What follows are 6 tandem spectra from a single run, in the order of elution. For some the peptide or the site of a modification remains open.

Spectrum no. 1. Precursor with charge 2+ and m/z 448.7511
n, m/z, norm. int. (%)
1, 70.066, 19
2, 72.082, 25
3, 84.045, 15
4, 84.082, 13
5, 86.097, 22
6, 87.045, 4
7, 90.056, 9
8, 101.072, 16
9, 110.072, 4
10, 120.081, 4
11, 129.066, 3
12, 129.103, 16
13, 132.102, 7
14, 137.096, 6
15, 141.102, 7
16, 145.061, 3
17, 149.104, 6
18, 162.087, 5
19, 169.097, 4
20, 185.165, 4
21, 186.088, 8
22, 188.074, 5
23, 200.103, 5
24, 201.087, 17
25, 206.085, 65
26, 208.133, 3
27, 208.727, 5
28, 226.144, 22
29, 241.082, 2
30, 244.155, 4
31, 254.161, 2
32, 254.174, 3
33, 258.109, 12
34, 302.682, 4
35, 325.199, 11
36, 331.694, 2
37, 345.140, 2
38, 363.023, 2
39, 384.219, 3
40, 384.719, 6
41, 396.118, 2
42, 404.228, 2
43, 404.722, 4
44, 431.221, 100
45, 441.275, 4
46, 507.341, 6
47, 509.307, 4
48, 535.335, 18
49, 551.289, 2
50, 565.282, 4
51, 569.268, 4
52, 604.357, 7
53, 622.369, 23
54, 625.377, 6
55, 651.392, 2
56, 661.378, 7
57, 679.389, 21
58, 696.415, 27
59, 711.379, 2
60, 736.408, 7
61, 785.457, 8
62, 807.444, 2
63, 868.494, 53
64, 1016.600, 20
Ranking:
#1 APRPLSGQA (95%)
Calculated monoisotopic mass: 895.4876 Da; Error: +0.1 ppm; Explained intensity: 33%
Assignments: 622.37 = b6+, 86.10 = imm(L/I), 679.39 = b7+, 70.07 = imm(P), 535.34 = b5+, 201.09 = y2-NH3+, 101.07 = imm(Q), 84.05 = imm(Q-NH3), 258.11 = y3-NH3+, 325.20 = b3+, 90.06 = y1+, 604.36 = b6-H2O+, 661.38 = b7-H2O+, 141.10 = a2+, 507.34 = a5+, 200.10 = y2-H2O+, 169.10 = b2+, 404.72 = y8-NH3++, 302.68 = b6-H2O++, 807.44 = b8+, 404.23 = b8++, 345.14 = y4-NH3+, 651.39 = a7+, 711.38 = y7-NH3+

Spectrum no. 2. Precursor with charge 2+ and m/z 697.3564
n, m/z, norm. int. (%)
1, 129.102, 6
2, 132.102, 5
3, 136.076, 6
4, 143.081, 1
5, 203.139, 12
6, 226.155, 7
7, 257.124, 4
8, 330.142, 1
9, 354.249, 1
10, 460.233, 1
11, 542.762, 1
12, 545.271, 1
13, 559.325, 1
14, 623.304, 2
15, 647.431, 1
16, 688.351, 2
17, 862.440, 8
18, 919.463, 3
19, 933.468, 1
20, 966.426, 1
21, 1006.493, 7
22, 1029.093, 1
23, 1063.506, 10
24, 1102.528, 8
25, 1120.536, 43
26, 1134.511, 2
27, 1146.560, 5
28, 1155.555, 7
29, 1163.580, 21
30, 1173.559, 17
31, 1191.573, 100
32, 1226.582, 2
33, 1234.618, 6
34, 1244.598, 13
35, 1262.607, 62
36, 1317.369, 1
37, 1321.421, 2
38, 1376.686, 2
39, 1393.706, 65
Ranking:
#1 KPKGSSGGYGSGGAAL (98%)
Calculated monoisotopic mass: 1392.6997 Da; Error: -1.1 ppm; Explained intensity: 91%
Assignments: 1191.57 = b14+, 1393.71 = p+, 1262.61 = b15+, 1120.54 = b13+, 1163.58 = a14+, 1173.56 = b14-H2O+, 1244.60 = b15-H2O+, 203.14 = y2+, 1063.51 = b12+, 1102.53 = b13-H2O+, 862.44 = b9+, 226.16 = b2+, 1006.49 = b11+, 1234.62 = a15+, 136.08 = imm(Y), 132.10 = y1+, 257.12 = GGAA internal, 919.46 = b10+, 688.35 = p-H2O++, 460.23 = b10++, 143.08 = AA internal, 354.25 = b3+

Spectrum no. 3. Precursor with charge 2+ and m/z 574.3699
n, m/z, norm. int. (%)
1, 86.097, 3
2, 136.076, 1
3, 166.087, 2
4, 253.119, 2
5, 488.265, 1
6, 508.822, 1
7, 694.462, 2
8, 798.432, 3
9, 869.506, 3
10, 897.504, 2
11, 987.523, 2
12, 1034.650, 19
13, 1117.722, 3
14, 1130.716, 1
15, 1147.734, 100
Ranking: no confident match

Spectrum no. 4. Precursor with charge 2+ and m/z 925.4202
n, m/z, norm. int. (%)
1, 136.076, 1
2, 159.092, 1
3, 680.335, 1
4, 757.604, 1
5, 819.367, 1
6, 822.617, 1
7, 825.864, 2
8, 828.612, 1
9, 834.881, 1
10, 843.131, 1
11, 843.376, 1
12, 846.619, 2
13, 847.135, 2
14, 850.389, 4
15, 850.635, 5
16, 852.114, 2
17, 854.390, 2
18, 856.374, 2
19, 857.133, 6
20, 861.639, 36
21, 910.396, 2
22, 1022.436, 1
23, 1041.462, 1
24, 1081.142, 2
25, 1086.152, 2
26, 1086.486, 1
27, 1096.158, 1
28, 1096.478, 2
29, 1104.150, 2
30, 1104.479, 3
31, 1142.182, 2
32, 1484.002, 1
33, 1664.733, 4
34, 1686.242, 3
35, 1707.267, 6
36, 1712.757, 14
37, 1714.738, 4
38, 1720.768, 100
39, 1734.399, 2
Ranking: none found

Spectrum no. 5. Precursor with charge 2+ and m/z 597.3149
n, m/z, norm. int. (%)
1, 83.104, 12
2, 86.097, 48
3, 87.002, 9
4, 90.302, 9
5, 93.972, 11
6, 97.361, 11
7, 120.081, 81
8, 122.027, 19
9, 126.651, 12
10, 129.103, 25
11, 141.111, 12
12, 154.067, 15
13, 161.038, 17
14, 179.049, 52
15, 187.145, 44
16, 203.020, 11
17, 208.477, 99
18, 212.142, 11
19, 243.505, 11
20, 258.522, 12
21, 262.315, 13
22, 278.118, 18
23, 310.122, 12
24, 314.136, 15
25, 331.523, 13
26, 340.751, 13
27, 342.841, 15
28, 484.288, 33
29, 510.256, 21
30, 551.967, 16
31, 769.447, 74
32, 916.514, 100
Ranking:
#1 KLPSETIFVGC (90%)
Calculated monoisotopic mass: 1192.6162 Da; Error: -0.8 ppm; Explained intensity: 49%
Assignments: 916.51 = b8+, 120.08 = imm(F), 769.45 = b7+, 179.05 = y2+, 86.10 = imm(L/I), 122.03 = y1+, 278.12 = y3+, 161.04 = y2-H2O+, 314.14 = PSE internal

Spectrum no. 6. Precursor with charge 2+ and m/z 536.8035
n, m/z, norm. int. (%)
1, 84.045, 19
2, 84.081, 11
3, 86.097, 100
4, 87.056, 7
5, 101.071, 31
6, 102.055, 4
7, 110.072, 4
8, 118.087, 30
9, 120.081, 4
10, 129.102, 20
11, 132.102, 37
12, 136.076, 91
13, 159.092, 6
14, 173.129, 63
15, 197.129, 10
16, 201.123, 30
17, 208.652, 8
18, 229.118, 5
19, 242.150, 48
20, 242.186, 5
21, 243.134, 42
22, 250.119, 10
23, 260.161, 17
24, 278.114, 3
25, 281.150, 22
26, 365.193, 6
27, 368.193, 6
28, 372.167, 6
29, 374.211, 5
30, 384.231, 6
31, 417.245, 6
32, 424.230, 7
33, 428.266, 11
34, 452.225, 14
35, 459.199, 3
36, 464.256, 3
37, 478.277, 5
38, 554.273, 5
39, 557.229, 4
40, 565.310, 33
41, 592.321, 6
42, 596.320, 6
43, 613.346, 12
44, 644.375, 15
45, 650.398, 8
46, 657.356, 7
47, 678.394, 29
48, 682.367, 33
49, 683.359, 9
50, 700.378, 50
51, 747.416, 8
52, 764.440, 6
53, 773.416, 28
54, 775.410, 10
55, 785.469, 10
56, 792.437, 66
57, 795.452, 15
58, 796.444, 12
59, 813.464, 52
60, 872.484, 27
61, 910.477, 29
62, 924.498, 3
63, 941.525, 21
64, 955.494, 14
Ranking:
#1 SLVENIERL (65%)
Assignments: 86.10 = imm(L/I), 173.13 = a2+, 132.10 = y1+, 201.12 = b2+, 773.42 = y6+, 872.48 = y7+, 84.05 = imm(E-H2O), 644.38 = y5+, 87.06 = imm(N), 417.25 = y3+, 102.06 = imm(E)
Another precursor seems to contribute: SLNHLLNYV, charge 2, m/z 536.79; its peaks: 118.09 = y1+, 281.15 = y2+, 452.23 = b4+, 565.31 = b5+, 678.39 = b6+, 792.44 = b7+, 955.49 = b8+

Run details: Sample: Homo sapiens. Note that the peptides were measured with no protease digestion. Instrument for these spectra: orbitrap.